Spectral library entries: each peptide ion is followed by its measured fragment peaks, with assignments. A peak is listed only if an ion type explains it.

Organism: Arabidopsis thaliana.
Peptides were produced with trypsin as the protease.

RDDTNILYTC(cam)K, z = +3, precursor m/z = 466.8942
[147.113,71] y1
[277.157,52] int(LY)
[307.143,235] y2
[387.162,135] b3
[408.188,264] y3
[488.210,94] b4
[571.247,402] y4
[574.255,100] a5
[602.251,999] b5
[684.336,255] y5
[687.339,319] a6
[715.336,257] b6
ID confidence: confident, 99%